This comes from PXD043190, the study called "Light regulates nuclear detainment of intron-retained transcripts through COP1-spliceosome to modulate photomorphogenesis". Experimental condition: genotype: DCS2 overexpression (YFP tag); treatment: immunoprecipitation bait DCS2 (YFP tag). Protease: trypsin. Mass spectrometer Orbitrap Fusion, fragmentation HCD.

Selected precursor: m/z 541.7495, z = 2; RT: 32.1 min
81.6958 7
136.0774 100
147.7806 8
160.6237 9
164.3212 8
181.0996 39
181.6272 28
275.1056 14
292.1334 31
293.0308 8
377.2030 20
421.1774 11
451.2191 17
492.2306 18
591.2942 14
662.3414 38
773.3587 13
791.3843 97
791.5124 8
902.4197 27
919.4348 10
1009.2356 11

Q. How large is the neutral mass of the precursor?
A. From (m/z − 1.00728) × 2 we get 1081.484 Da.

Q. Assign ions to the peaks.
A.
136.0774 imm Y
791.3843 y7
662.3414 y6
292.1334 b2
902.4197 y8-NH3
377.2030 y3
492.2306 y4
451.2191 y8-H2O++
275.1056 b2-NH3
591.2942 y5
421.1774 b3
919.4348 y8

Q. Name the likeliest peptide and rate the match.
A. YQEAVDAMR
Match confidence: firm
Also possible: none

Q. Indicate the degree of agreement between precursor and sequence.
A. The calculated value is m/z 541.7504, and the resulting error is -1.7 ppm.